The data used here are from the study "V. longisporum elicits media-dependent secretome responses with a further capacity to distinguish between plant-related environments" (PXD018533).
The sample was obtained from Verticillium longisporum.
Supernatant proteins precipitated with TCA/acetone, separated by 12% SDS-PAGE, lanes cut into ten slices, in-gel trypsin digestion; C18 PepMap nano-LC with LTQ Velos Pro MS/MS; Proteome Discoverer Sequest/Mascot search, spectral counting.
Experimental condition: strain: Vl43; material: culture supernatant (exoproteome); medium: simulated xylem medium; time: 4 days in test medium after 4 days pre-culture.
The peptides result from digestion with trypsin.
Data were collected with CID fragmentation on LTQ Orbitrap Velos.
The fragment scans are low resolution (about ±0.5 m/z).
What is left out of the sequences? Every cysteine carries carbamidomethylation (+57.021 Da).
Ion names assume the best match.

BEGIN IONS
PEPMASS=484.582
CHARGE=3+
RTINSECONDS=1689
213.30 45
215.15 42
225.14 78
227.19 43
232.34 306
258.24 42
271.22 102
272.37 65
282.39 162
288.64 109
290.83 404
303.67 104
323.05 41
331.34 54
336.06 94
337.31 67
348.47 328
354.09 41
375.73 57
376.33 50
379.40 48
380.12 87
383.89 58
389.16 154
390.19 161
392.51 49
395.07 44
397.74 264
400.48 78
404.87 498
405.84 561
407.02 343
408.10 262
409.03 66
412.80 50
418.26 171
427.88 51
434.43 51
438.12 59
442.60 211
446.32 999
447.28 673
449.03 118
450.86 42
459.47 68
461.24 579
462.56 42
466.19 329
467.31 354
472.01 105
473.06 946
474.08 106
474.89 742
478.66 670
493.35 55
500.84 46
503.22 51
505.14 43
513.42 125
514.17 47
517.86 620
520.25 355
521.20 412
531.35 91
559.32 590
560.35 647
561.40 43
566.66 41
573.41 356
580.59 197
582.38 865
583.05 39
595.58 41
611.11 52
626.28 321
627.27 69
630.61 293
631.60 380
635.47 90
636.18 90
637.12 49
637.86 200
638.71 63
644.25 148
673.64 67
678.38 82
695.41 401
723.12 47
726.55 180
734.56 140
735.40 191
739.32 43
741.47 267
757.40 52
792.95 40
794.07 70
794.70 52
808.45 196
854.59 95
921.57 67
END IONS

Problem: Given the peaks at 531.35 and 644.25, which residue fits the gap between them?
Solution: The gap amounts to 112.90; the matching residue is leucine or isoleucine (L/I) at residue mass 113.08.

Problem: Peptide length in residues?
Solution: Its length is 11 residues.

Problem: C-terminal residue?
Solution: The residue is arginine (R).

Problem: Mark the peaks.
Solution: 290.83 (y4^2+), 348.47 (y5^2+), 390.19 (a3), 404.87 (y6^2+), 418.26 (b3), 461.24 (y7^2+), 466.19 (y3), 478.66 (parent-H2O^3+), 517.86 (y8^2+), 531.35 (b4), 582.38 (y9^2+), 644.25 (b5), 695.41 (y5), 757.40 (b6), 808.45 (y6), 921.57 (y7)

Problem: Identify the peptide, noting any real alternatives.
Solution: CQEILIDNYKR (confidence 0.99)

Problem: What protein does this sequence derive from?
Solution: Uncharacterized protein (HYQ45_014569, A0A8I2ZA74), residues 594 to 604 (other genes whose proteins hold it: 5).

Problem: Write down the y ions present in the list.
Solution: y3, y4, y5, y6, y7, y8 and y9.

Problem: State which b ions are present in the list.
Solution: b3, b4, b5 and b6.

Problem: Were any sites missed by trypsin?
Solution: Missed cleavages: 1; C-terminal to K10.